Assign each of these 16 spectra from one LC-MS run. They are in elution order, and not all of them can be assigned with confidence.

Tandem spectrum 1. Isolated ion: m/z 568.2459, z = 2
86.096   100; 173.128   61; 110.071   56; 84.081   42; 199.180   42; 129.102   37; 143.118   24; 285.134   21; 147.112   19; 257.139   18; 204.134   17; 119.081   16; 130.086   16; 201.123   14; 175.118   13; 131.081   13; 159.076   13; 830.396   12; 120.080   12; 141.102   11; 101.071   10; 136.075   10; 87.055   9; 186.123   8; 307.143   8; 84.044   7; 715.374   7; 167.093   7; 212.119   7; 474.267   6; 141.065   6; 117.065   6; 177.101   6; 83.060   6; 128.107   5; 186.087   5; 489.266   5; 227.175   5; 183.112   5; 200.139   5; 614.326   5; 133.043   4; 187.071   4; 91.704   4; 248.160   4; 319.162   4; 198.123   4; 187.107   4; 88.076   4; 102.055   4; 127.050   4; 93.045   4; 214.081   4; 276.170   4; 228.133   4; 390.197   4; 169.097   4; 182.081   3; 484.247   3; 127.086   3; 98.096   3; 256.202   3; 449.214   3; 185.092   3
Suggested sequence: HFSC[Carbamidomethyl]DVADGK [probable, 90%]
Matched intensity: 34%; Termini: one end was not made by the enzyme
Marked peaks:
110.071	Imm-H
84.081	Imm-K-NH3
129.102	y1-H2O+
285.134	b2+
147.112	y1+
257.139	a2+
204.134	y2+
130.086	y1-NH3+
120.080	Imm-F
186.123	y2-H2O+
489.266	y5+
133.043	Imm-C(cam)
319.162	y3+
187.107	y2-NH3+
390.197	y4+

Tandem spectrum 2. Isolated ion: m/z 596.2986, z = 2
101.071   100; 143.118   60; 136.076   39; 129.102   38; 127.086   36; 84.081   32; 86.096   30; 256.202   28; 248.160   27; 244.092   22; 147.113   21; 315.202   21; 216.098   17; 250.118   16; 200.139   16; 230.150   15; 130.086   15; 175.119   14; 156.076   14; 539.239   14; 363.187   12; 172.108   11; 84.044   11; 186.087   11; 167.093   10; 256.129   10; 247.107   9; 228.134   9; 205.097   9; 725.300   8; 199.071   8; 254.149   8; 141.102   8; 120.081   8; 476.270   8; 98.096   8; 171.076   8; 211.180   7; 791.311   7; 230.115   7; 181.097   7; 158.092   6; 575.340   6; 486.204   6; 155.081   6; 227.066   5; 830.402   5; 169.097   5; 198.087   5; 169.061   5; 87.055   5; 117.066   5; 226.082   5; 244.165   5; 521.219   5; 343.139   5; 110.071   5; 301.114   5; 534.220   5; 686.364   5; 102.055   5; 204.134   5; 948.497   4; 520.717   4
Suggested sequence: [Carbamidomethyl]-ADGSTQVIDTK [likely, 70%]
Marked peaks:
101.071	a1+
129.102	y1-H2O+
84.081	Imm-K-NH3
86.096	Imm-L/I
248.160	y2+
244.092	b2+
147.113	y1+
216.098	a2+
230.150	y2-H2O+
130.086	y1-NH3+
363.187	y3+
84.044	Imm-Q-NH3
476.270	y4+
575.340	y5+
226.082	b2-H2O+
301.114	b3+
948.497	y9+

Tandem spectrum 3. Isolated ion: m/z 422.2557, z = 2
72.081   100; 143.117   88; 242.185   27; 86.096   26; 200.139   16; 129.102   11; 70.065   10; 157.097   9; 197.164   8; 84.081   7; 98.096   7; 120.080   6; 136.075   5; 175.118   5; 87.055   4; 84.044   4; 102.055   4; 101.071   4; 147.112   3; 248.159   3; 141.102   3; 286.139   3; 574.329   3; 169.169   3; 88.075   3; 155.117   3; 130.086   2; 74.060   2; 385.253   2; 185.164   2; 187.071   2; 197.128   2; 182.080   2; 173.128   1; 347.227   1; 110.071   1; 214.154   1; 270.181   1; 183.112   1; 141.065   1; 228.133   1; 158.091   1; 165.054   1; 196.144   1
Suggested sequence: no peptide assigned

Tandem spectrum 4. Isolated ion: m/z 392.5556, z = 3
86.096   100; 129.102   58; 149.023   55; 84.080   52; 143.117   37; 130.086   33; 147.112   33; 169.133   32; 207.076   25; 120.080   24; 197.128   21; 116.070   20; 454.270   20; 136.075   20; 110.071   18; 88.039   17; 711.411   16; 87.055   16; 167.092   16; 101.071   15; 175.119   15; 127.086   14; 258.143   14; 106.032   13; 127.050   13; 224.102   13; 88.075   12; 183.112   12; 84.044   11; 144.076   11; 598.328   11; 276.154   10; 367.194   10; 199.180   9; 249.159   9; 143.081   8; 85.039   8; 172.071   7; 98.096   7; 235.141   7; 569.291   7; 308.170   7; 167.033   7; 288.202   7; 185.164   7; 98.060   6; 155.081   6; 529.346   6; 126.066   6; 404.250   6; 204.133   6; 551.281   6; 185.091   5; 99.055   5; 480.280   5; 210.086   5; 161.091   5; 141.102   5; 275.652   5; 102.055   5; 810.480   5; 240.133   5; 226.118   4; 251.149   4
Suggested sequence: NGPPVIH[Carbamidomethyl]SGIK [probable, 90%]
Matched intensity: 41%
Marked peaks:
86.096	Imm-L/I
129.102	y1-H2O+
84.080	Imm-K-NH3
130.086	y1-NH3+
147.112	y1+
454.270	y8++
110.071	Imm-H
711.411	y6+
87.055	a1+
258.143	int(SGI)
144.076	a2+
598.328	y5+
172.071	b2+
404.250	y4+
810.480	y7+
240.133	int(SGI-H2O)

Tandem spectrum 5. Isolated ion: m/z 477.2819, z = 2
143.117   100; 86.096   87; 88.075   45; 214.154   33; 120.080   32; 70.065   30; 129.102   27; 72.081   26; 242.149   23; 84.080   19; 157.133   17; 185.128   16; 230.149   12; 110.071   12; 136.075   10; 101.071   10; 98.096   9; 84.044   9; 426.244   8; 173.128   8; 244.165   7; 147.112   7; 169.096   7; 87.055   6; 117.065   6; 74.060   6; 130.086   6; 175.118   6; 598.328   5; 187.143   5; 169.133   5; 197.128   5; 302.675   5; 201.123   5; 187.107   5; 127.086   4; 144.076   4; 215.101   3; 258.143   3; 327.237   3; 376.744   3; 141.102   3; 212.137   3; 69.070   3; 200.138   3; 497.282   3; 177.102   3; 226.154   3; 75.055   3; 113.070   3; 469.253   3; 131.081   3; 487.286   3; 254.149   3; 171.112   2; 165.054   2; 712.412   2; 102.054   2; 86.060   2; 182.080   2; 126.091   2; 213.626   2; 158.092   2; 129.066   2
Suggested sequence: not identified

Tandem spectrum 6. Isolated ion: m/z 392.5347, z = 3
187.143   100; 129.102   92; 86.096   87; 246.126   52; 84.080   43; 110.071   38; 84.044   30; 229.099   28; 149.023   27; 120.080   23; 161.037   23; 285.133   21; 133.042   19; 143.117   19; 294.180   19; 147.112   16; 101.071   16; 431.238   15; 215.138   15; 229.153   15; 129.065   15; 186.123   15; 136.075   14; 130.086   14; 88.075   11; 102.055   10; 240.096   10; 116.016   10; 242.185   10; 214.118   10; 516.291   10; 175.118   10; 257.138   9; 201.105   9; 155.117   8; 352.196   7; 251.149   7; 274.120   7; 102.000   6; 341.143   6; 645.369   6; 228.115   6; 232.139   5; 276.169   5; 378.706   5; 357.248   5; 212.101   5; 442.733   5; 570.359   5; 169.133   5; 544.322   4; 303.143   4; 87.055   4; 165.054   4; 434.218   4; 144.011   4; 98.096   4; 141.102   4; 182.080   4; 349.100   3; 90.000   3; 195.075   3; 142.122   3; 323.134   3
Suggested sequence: C[Carbamidomethyl]IEQTLHFK [probable, 95%]
Matched intensity: 52%; Termini: one end was not made by the enzyme
Marked peaks:
129.102	y1-H2O+
86.096	Imm-L/I
246.126	a2+
84.080	Imm-K-NH3
110.071	Imm-H
84.044	Imm-E-H2O
120.080	Imm-F
133.042	a1+
294.180	y2+
147.112	y1+
101.071	Imm-Q
431.238	y3+
130.086	y1-NH3+
102.055	Imm-E
352.196	int(TLH)
274.120	b2+
645.369	y5+
276.169	y2-H2O+
378.706	y6-NH3++
442.733	y7-H2O++
544.322	y4+

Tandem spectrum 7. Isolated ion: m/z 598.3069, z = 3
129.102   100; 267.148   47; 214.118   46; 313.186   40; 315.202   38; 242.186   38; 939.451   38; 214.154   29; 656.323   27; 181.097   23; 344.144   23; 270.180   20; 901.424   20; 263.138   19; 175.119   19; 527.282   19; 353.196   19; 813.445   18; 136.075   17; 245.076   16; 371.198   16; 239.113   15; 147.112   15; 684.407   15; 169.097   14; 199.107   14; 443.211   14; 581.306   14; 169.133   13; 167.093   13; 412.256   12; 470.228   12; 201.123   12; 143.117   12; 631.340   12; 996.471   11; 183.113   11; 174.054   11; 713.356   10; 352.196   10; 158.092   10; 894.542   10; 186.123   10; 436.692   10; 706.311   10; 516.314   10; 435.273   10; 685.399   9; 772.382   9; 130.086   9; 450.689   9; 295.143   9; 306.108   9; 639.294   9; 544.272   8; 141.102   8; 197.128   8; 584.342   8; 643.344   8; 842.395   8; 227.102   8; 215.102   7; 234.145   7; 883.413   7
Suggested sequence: [Carbamidomethyl]-VGVVDEVVPEDQVHSK [likely, 75%]
Marked peaks:
129.102	a1+
214.118	b2+
313.186	b3+
939.451	y8+
656.323	b6+
344.144	int(VDE)
527.282	b5+
353.196	y3-H2O+
147.112	y1+
443.211	int(VVDE)
581.306	y5-NH3+
412.256	b4+
470.228	y8++
713.356	y6+
186.123	a2+
706.311	int(PEDQVH)
130.086	y1-NH3+
842.395	y7+
234.145	y2+

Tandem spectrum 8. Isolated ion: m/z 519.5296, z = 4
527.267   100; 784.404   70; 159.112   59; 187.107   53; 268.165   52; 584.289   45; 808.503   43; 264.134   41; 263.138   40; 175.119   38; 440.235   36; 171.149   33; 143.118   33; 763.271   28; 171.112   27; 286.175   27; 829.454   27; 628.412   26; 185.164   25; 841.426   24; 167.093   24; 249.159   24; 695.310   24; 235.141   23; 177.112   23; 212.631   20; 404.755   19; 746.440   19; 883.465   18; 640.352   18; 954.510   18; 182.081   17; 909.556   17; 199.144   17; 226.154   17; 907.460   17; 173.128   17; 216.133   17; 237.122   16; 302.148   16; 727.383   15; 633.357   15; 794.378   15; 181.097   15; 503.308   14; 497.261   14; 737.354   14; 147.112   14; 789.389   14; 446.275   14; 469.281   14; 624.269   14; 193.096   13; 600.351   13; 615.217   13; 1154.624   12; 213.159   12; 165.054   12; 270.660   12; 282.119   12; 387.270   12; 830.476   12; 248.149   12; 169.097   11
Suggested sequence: VSVVLGGDH[Carbamidomethyl]SLAVGSISGHAR [likely, 65%]; VSVVLGGD[Carbamidomethyl]HSLAVGSISGHAR [unlikely, 5%]
Marked peaks for the leading candidate:
527.267	y5+
784.404	y8+
159.112	a2+
187.107	b2+
268.165	b3-H2O+
264.134	y5++
175.119	y1+
440.235	y4+
286.175	b3+
883.465	y9+
640.352	y6+
954.510	y10+
727.383	y7+
789.389	y16++
1154.624	y12+
282.119	int(SGH)
169.097	b2-H2O+

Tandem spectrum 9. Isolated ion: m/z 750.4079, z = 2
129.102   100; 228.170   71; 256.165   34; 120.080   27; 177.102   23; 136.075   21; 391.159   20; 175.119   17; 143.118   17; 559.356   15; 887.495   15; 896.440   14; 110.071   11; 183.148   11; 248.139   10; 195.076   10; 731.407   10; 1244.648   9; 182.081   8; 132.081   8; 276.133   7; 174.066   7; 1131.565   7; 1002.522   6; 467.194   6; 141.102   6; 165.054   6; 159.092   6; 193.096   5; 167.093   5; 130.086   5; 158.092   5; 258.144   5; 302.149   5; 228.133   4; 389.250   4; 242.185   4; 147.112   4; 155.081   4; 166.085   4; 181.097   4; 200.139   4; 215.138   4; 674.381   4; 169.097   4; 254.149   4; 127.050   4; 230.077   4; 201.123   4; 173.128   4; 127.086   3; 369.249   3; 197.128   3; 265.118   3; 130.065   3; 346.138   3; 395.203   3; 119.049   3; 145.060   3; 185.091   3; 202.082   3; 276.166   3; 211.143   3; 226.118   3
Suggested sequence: [Carbamidomethyl]-VVIEDGVGDAVLTR [likely, 70%]
Marked peaks:
129.102	a1+
228.170	a2+
256.165	b2+
175.119	y1+
559.356	y5+
887.495	y9+
731.407	y7+
1244.648	y12+
1131.565	y11+
1002.522	y10+
158.092	y1-NH3+
389.250	y3+
215.138	int(LT)
674.381	y6+
369.249	b3+
197.128	int(LT-H2O)
276.166	y2+

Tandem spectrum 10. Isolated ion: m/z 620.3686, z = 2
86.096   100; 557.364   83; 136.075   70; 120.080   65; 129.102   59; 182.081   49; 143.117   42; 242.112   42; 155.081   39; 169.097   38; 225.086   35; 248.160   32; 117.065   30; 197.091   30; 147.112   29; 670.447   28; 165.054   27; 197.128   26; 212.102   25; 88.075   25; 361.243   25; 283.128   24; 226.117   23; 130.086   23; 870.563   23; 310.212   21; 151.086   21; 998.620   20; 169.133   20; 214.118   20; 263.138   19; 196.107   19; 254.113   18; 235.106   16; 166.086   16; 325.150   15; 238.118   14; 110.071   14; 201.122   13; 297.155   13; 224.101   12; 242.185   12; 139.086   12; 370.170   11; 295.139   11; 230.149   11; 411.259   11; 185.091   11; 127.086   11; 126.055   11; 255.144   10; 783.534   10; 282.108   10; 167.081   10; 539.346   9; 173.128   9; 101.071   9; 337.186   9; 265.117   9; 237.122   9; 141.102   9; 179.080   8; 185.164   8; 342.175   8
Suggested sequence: [Carbamidomethyl]-SPGASLLPVLTK [unlikely, 35%]
Marked peaks:
86.096	Imm-L/I
557.364	y5+
129.102	y1-H2O+
242.112	b2+
248.160	y2+
117.065	a1+
147.112	y1+
670.447	y6+
361.243	y3+
226.117	int(PGA)
130.086	y1-NH3+
870.563	y8+
310.212	int(LPV)
998.620	y10+
214.118	a2+
224.101	b2-H2O+
370.170	b4+
230.149	y2-H2O+
411.259	int(SLLP)
783.534	y7+
342.175	a4+

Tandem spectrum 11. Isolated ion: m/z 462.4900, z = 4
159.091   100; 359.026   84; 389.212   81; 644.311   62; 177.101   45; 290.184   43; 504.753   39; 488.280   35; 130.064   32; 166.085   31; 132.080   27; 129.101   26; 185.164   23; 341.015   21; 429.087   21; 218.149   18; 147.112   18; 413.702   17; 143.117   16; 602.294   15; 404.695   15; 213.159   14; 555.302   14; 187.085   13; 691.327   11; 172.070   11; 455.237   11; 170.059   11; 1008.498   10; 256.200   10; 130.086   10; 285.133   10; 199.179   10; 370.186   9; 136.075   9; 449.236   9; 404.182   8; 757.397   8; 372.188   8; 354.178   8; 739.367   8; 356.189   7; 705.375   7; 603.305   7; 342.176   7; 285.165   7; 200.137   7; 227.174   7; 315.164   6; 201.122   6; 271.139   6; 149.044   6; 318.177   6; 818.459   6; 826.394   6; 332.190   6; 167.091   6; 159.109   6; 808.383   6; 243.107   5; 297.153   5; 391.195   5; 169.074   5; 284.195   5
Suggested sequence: [Carbamidomethyl]-FLHFHSVTFWVGNAK [likely, 70%]
Marked peaks:
159.091	Imm-W
389.212	y4+
177.101	a1+
290.184	a2+
504.753	b8-H2O++
488.280	y5+
129.101	y1-H2O+
218.149	y2+
147.112	y1+
413.702	b6++
404.695	b6-H2O++
172.070	int(GN)
455.237	b3+
1008.498	b8-H2O+
130.086	y1-NH3+
285.133	int(HF)
370.186	b5++
372.188	y4-NH3+
739.367	b5+
342.176	int(VGNA)
200.137	y2-H2O+
315.164	y3-NH3+
201.122	y2-NH3+
271.139	int(VGN)
318.177	b2+
826.394	b6+
332.190	y3+
808.383	b6-H2O+
243.107	int(GNA)

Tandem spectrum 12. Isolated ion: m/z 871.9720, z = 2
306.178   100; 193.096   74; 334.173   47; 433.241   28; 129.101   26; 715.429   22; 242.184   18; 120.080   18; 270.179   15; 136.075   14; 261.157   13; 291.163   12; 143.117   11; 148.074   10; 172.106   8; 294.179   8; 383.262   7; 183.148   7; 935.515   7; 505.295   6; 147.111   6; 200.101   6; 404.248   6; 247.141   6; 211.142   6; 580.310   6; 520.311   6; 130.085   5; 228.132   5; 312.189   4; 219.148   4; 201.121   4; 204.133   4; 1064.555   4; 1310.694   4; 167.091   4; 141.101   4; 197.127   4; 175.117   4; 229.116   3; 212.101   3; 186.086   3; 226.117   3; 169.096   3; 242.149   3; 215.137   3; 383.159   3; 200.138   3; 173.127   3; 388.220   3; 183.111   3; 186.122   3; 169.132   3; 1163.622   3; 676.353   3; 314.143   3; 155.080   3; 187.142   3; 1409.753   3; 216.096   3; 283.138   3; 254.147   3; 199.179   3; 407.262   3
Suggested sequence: [Carbamidomethyl]-YIVFVEGYPLTISGK [likely, 75%]
Marked peaks:
306.178	a2+
193.096	a1+
334.173	b2+
433.241	b3+
129.101	y1-H2O+
715.429	y7+
120.080	Imm-F
136.075	Imm-Y
291.163	y3+
294.179	int(PLT-H2O)
183.148	int(PL-CO)
935.515	y9+
505.295	y5+
147.111	y1+
404.248	y4+
247.141	int(VF)
211.142	int(PL)
580.310	b4+
130.085	y1-NH3+
312.189	int(PLT)
219.148	int(VF-CO)
201.121	int(IS)
204.133	y2+
1064.555	y10+
1310.694	y12+
197.127	int(LT-H2O)
229.116	int(VE)
215.137	int(LT)
173.127	int(IS-CO)
183.111	int(IS-H2O)
186.122	y2-H2O+
1163.622	y11+
187.142	int(LT-CO)
1409.753	y13+

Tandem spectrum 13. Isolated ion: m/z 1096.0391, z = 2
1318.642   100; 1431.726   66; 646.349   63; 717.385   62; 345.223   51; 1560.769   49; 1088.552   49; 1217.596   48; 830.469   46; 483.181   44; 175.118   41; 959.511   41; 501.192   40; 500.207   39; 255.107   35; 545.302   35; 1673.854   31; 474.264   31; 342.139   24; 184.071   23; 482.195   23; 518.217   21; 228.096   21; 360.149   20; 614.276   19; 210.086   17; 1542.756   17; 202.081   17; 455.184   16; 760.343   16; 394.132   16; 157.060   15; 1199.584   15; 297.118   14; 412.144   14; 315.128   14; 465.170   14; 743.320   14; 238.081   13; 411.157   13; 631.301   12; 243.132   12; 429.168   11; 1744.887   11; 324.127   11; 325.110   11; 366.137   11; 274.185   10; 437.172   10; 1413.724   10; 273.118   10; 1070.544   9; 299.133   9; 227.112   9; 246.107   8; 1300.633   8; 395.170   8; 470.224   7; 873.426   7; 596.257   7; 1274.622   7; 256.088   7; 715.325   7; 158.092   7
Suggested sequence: [Carbamidomethyl]-GSASSALELTEEELATAEAVR [unlikely, 30%]
Marked peaks:
1318.642	y12+
1431.726	y13+
646.349	y6+
717.385	y7+
345.223	y3+
1560.769	y14+
1088.552	y10+
1217.596	y11+
830.469	y8+
175.118	y1+
959.511	y9+
500.207	b6-H2O+
255.107	b3-H2O+
545.302	y5+
1673.854	y15+
474.264	y4+
342.139	b4-H2O+
184.071	b2-H2O+
518.217	b6+
228.096	int(SAS-H2O)
360.149	b4+
1542.756	y14-H2O+
202.081	b2+
760.343	b8+
1199.584	y11-H2O+
631.301	b7+
243.132	int(LE)
429.168	b5-H2O+
1744.887	y16+
274.185	y2+
1413.724	y13-H2O+
273.118	b3+
1070.544	y10-H2O+
246.107	int(SAS)
1300.633	y12-H2O+
873.426	b9+
158.092	y1-NH3+

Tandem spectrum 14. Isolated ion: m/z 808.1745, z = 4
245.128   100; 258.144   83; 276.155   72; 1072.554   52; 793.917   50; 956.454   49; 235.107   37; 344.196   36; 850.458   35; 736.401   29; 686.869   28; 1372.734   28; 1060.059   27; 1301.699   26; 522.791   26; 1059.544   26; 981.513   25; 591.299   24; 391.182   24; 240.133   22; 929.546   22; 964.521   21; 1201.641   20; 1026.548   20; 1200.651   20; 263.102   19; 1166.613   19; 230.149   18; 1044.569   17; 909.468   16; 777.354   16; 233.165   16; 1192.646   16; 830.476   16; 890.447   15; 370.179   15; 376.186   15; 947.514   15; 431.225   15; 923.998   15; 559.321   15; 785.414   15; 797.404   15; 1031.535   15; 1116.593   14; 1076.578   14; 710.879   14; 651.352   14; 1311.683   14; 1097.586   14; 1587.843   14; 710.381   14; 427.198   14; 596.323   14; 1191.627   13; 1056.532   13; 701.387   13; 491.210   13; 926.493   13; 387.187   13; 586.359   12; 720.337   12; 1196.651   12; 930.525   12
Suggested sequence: [Carbamidomethyl]-SFPFVSKTLGVDFIDVATKVMIGESIDEK [unlikely, 20%]; SFPFVSKTLGVDFIDVATKVM[Carbamidomethyl]IGESIDEK [unlikely, 10%]
Marked peaks for the leading candidate:
258.144	y2-H2O+
276.155	y2+
344.196	int(PFV)
850.458	b7+
591.299	y5+
391.182	y3+
909.468	b25+++
777.354	y7+
890.447	y8+
376.186	int(DFI)
431.225	int(PFVS)
559.321	int(PFVSK)
710.879	y13++
1311.683	b24-NH3++
491.210	int(DFID)
387.187	int(DVAT)
720.337	y6+

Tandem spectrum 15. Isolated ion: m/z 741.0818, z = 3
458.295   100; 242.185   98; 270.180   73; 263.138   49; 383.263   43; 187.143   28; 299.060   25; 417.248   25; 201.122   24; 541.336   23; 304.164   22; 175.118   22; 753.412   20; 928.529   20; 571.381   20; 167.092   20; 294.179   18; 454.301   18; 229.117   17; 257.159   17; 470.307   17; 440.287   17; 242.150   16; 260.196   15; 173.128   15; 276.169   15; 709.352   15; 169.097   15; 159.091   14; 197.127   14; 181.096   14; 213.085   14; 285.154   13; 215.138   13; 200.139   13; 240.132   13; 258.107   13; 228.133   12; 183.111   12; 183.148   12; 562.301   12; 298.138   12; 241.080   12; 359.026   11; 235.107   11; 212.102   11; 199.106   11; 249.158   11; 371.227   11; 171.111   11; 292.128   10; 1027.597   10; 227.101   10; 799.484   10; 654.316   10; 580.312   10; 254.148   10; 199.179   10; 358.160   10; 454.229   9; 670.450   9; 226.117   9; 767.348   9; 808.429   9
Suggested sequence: [Carbamidomethyl]-VLLASPDLQEAVEEVLPTLK [likely, 75%]
Marked peaks:
458.295	y4+
242.185	a2+
270.180	b2+
383.263	b3+
541.336	b5+
753.412	b7+
928.529	y8+
571.381	y5+
454.301	b4+
440.287	y4-H2O+
260.196	y2+
1027.597	y9+
799.484	y7+
358.160	int(VEE)
454.229	int(PDLQ)
670.450	y6+

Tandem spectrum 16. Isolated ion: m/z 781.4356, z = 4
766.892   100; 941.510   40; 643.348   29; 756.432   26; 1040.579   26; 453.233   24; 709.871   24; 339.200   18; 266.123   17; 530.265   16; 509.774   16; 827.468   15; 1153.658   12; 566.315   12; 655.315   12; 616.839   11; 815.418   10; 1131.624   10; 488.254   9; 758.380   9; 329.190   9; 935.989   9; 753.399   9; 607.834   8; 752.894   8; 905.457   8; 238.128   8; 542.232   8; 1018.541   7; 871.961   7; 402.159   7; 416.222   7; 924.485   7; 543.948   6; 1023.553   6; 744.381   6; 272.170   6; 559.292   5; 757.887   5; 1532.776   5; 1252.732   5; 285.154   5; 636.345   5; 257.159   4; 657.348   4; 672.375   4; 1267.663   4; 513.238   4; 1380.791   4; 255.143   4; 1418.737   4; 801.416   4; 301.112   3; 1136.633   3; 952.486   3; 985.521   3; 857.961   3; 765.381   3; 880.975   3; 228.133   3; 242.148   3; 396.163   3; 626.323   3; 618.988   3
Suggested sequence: H[Carbamidomethyl]AFEIIHLLTGENPLQVLVNAIINSGPR [possible, 55%]; [Carbamidomethyl]-HAFEIIHLLTGENPLQVLVNAIINSGPR [unlikely, 10%]
Marked peaks for the leading candidate:
766.892	b13++
941.510	y9+
643.348	y6+
756.432	y7+
1040.579	y10+
453.233	b7++
709.871	b12++
339.200	int(PLQ)
266.123	b2+
530.265	y5+
509.774	b8++
827.468	y8+
1153.658	y11+
566.315	b9++
655.315	b5+
616.839	b10++
815.418	b14++
1131.624	b9+
758.380	b13-NH3++
329.190	y3+
935.989	b16++
607.834	b10-H2O++
905.457	b7+
238.128	a2+
542.232	b4+
1018.541	b8+
871.961	b15++
402.159	int(TGEN)
416.222	y4+
924.485	y9-NH3+
543.948	b14+++
1023.553	y10-NH3+
272.170	y2+
757.887	b13-H2O++
1532.776	b13+
1252.732	y12+
285.154	int(VNA)
636.345	b11-H2O++
657.348	b17+++
513.238	y5-NH3+
1380.791	y13+
255.143	y2-NH3+
1418.737	b12+
301.112	int(GEN)
1136.633	y11-NH3+
985.521	b17++
228.133	int(QV)
242.148	int(LQ)
626.323	y6-NH3+

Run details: Conditions of this sample: genotype: wild type. Proteins were cut into peptides with trypsin. Fragmentation was carried out by HCD.